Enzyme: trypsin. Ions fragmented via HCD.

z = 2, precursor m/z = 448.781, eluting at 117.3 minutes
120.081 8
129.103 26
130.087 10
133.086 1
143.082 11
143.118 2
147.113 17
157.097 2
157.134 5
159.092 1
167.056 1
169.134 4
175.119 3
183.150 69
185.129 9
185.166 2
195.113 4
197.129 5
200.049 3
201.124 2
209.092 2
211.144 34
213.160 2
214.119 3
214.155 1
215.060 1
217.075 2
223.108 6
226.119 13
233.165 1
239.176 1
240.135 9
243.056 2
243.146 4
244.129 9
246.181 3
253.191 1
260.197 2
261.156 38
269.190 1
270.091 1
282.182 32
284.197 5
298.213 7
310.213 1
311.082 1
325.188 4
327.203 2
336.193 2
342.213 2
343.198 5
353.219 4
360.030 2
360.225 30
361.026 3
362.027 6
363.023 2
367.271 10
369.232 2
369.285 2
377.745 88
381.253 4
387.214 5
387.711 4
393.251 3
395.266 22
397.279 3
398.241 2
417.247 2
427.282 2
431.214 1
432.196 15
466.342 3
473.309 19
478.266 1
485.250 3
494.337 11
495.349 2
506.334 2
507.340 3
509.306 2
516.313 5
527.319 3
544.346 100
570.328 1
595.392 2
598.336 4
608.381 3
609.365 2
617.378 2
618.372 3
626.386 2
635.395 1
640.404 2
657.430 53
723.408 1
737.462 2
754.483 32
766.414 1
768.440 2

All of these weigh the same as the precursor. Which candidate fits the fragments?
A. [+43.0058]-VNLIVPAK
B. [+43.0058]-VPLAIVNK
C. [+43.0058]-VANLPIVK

Option: B; peptide: [+43.0058]-VPLAIVNK. Matched b and y ion counts: 4 for A, 11 for B and 6 for C.

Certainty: 0.99
Fragment assignments: y_5 544.346, y_7++ 377.745, internal-PL-CO 183.150, y_6 657.430, y_2 261.156, internal-PL 211.144, internal-PLA 282.182, y_7 754.483, y_3 360.225, y_1-H2O 129.103, internal-PLAI 395.266, y_4 473.309, y_1 147.113, internal-PLAIV 494.337, b_1 143.082, y_1-NH3 130.087, internal-LA 185.129, b_2 240.135, y_2-NH3 244.129, internal-LAI 298.213, internal-LA-CO 157.134, y_3-NH3 343.198, internal-AIV 284.197, b_3 353.219, y_2-H2O 243.146, y_5-NH3 527.319, internal-VN 214.119, internal-PLAIVN 608.381, internal-LAIV 397.279, internal-IV 213.160, internal-AIVN 398.241, internal-IVN 327.203, internal-IV-CO 185.166, y_7-NH3++ 369.232, y_7-NH3 737.462, y_3-H2O 342.213, y_6-NH3 640.404